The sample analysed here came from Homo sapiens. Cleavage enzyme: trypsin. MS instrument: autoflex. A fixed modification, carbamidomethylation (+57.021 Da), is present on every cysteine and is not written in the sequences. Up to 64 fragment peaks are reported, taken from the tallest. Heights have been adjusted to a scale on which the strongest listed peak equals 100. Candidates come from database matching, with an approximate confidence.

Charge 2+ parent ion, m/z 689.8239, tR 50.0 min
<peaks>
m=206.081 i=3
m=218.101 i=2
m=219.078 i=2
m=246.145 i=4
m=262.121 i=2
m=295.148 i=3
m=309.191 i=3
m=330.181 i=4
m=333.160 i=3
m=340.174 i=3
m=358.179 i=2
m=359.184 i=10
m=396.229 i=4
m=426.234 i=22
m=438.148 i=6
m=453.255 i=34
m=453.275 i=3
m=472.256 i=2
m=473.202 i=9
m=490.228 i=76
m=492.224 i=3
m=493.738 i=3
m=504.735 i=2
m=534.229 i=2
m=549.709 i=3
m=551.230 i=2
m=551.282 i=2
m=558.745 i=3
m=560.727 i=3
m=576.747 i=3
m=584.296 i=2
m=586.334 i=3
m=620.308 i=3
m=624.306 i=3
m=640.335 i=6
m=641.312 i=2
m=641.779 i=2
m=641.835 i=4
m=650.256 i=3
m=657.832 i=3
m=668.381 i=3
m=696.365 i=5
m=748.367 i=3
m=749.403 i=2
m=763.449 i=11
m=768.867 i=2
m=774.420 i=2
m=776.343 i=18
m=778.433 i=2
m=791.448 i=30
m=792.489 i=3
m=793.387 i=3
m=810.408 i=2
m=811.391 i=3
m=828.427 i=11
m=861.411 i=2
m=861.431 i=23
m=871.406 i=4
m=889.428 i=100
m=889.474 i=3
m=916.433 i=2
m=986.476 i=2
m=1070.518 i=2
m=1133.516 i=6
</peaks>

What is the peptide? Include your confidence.
RNS[Phospho]LPQIPM[Oxidation]LN
Reliability: 0.99
Alternative assignments: none

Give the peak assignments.
y2 at 246.15; b3-H3PO4 at 340.17; IPM[Oxidation] internal at 358.18; b7-H3PO4^2+ at 396.23; y4-CH4SO at 426.23; b3 at 438.15; b4-H3PO4 at 453.26; y4-NH3 at 473.20; y4 at 490.23; b8^2+ at 493.74; b4 at 551.23; b9-NH3^2+ at 558.75; prec-CH4SO^2+ at 657.83; b6 at 776.34; b7-H3PO4 at 791.45; y7-NH3 at 811.39; y7 at 828.43; a7 at 861.43; b7-H2O at 871.41; b7 at 889.43; b8 at 986.48; b9 at 1133.52

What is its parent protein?
Protein-tyrosine kinase 2-beta (PTK2B, Q14289), residues 373 to 383.

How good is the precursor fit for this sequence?
Theoretical m/z = 689.8311, thus error = -10.4 ppm.